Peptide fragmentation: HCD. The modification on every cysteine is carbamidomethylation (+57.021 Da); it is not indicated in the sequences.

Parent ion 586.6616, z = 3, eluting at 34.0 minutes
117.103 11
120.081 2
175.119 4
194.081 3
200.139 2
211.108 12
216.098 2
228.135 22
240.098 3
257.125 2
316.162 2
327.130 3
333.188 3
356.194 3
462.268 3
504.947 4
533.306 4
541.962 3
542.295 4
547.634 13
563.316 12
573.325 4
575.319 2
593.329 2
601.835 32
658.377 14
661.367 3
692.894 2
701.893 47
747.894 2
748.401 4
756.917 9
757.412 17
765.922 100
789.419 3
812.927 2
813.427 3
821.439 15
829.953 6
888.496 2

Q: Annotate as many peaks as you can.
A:
888.496,y7
573.325,y9++
601.835,y10++
658.377,y11++
701.893,y12++
765.922,y13++
829.953,y14++
228.135,b2
356.194,b3
593.329,y10-NH3++
692.894,y12-H2O++
756.917,y13-H2O++
757.412,y13-NH3++
821.439,y14-NH3++
211.108,b2-NH3
200.139,a2
216.098,QS internal

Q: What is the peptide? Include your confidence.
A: VQQSLGTRKELQ[+0.9840]KEL
Posterior probability: 0.90

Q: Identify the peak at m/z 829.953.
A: Identity of m/z 829.953: y14++ - the last 14 residues (QQSLGTRKELQKEL), charge 2+.

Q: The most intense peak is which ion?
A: The m/z 765.922 peak is y13++, meaning the last 13 residues (QSLGTRKELQKEL), charge 2+.

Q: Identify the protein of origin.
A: eIF5-mimic protein 1 (BZW2, Q9Y6E2), residues 248 to 262.

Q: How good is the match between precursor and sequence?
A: Computed m/z 586.6634, giving -3.0 ppm error.